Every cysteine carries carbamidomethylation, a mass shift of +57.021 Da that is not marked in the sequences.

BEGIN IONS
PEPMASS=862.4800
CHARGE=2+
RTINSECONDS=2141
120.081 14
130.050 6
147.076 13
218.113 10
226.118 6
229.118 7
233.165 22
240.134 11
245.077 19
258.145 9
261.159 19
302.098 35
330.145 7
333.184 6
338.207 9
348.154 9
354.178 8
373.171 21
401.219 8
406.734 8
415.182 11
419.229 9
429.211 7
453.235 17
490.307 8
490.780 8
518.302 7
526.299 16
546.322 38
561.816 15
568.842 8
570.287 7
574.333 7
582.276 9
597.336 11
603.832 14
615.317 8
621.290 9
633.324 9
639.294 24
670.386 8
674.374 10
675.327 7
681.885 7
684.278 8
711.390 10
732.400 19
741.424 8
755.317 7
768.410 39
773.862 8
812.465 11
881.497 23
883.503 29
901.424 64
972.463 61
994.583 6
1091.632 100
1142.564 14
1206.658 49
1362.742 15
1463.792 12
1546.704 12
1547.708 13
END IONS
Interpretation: FLTGVDPILGHQLSAR
Confidence in the match: 0.99
Modified residues: none
Chemical formula: C78H126N22O22
Calculated mass: 1722.9417 Da
Share of listed intensity explained: 47%
Protein's organism: Homo sapiens
Assignments: 1091.632 [y10], 1206.658 [y11], 768.410 [y7], 546.322 [y10++], 881.497 [y8], 233.165 [a2], 373.171 [internal TGVD], 732.400 [y14++], 261.159 [b2], 1362.742 [y13], 120.081 [F immonium], 603.832 [y11++], 1463.792 [y14], 240.134 [internal TGV-H2O], 711.390 [y6], 633.324 [b6], 419.229 [b4], 258.145 [internal TGV], 615.317 [b6-H2O], 401.219 [b4-H2O], 518.302 [b5], 681.885 [y13++], 574.333 [y5], 333.184 [y3], 994.583 [y9]

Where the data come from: The sample was sourced from Homo sapiens. Experimental condition: run type: fraction series; strain: Hep3B; material: cells; health: hepatocellular carcinoma; method: Q Exactive, data-dependent LC-MS/MS; fraction: fraction 17. Fragmentation was done with HCD.